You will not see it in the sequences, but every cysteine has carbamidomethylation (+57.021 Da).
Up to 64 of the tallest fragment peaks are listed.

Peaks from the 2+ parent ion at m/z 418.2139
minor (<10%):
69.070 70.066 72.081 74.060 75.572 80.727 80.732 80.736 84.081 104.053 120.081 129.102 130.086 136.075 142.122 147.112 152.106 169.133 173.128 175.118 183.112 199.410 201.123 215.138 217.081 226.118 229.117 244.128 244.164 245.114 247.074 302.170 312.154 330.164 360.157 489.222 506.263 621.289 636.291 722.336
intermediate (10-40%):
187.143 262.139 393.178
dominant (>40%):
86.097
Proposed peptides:
- ITDIMDK | secure, 99%
Modifications: none; Elemental formula: C35H62N8O13S; Error: -2.9 ppm; Bonds covered: 6 of 6; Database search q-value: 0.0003; Protein match: Serine incorporator 3 (SERINC3, A4FUZ5); Location: 80-86; Organism: Bos taurus
Labelled peaks: 86.097: Imm-L/I | 262.139: y2 | 393.178: y3 | 187.143: a2 | 722.336: y6 | 330.164: b3 | 147.112: y1 | 129.102: y1-H2O | 506.263: y4 | 201.123: int(DI-CO) | 621.289: y5 | 229.117: int(DI) | 84.081: Imm-K-NH3 | 217.081: int(TD) | 215.138: b2 | 245.114: y2-NH3 | 130.086: y1-NH3 | 104.053: Imm-M | 74.060: Imm-T | 244.128: y2-H2O | 360.157: int(DIM) | 312.154: b3-H2O | 302.170: a3 | 247.074: int(MD)

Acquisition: Sample: Bos taurus. Sample details: strain: TBL20 (BL20 infected with Theileria annulata Hissar); material: extracellular vesicles from culture supernatant; treatment: Theileria annulata infection; time: 12 hours conditioning; medium: RPMI with 20% EV-depleted fetal calf serum; extract: ultracentrifugation EV pellet, tryptic digest. Peptides were produced with trypsin as the protease. The measurements were made on Q Exactive.